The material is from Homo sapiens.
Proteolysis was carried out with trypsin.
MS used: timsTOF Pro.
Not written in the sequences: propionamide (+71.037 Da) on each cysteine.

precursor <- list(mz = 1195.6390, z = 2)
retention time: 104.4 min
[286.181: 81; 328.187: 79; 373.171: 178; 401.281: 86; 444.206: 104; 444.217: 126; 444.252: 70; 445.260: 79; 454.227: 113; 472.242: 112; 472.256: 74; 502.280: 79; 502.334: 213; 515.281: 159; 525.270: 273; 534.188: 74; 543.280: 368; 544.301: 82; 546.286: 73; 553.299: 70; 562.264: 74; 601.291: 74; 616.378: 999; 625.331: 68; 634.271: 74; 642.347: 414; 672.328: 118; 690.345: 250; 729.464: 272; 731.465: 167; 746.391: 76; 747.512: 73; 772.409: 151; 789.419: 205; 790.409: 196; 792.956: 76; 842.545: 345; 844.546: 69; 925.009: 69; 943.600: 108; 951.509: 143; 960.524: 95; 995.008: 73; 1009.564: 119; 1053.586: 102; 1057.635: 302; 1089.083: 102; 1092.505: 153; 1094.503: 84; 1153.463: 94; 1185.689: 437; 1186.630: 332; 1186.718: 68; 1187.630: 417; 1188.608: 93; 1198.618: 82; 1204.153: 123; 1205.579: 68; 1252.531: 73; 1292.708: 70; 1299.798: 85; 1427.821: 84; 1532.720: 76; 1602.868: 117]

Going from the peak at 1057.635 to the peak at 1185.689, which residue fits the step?
It works out to 128.054, which fits glutamine (Q) (residue mass 128.059).

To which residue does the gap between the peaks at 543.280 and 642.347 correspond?
The distance between the peaks is 99.067, which fits the residue mass of valine (V), 99.068.

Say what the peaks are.
y4: 502.334
y5 +N: 616.378
y6 +I: 729.464
y7 +L: 842.545
y8 +T: 943.600
y9 +N: 1057.635
y10 +Q: 1185.689
y12 +EI: 1427.821
y17(2+): 1009.564
b4: 373.171
b5 +V: 472.242
b6 +A: 543.280
b7 +V: 642.347
b8 +F: 789.419
b10 +CE: 1092.505
b11 +I: 1205.579
y16-17(2+): 951.509
b5-18: 454.227
b6-18: 525.270
a6: 515.281
precursor-18(2+): 1186.630

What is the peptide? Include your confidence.
* VDASVAVFCEIQNTLINTLIR (near certain)

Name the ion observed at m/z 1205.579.
The peak at m/z 1205.579 comes from b11, that is, the first 11 residues (VDASVAVFCEI), charge 1+.

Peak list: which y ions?
y4, y5, y6, y7, y8, y9, y10, y12 and y17.